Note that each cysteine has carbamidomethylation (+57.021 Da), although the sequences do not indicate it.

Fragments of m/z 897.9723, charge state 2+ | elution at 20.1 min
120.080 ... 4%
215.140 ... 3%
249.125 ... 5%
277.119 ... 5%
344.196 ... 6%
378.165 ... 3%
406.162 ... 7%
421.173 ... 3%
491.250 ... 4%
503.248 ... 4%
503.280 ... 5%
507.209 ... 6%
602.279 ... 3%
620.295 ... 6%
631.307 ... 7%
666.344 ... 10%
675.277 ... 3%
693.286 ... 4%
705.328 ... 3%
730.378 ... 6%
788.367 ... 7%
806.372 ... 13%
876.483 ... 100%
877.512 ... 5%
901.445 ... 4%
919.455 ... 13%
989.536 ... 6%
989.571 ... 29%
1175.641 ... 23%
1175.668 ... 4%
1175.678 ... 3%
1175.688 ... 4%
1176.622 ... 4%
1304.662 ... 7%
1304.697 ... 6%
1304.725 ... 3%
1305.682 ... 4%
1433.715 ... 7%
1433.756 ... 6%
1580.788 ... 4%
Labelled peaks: 503.280 is y(4), 666.344 is y(5) +Y, 876.483 is y(7) +PI, 989.571 is y(8) +L, 1175.641 is y(9) +W, 1304.697 is y(10) +E, 1433.715 is y(11) +E, 1580.788 is y(12) +F, 215.140 is b(2) +IT, 491.250 is b(4) +FE, 620.295 is b(5) +E, 806.372 is b(6) +W, 919.455 is b(7) +L, 344.196 is b(3)-H2O, 602.279 is b(5)-H2O, 788.367 is b(6)-H2O, 901.445 is b(7)-H2O, 249.125 is TF internal, 277.119 is FE internal, 378.165 is TFE internal, 406.162 is FEE internal, 421.173 is YEQ internal, 503.248 is PIYE internal, 507.209 is TFEE internal, 631.307 is PIYEQ internal, 730.378 is PIYEQV internal, 120.080 is imm F
Top hit: ITFEEWLPIYEQVK
Match confidence: 99%
Calculated monoisotopic mass: 1793.9240 Da
Error: +3.4 ppm
Bond coverage: 8 of 13
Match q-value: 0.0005
Species: Strongyloides stercoralis
Neutral mass: 1793.930 Da
Residues the ladder does not order: I1-T2, P8-I9, E11-K14

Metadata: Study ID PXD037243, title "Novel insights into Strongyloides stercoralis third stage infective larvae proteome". Taxonomy: Strongyloides stercoralis. Experimental condition: material: infective third-stage larvae (iL3); time: 3 days agar plate culture; extract: RapiGest SF in TEAB lysate, tryptic digest. The peptides result from digestion with trypsin. Tandem mass spectra were obtained on TripleTOF 5600.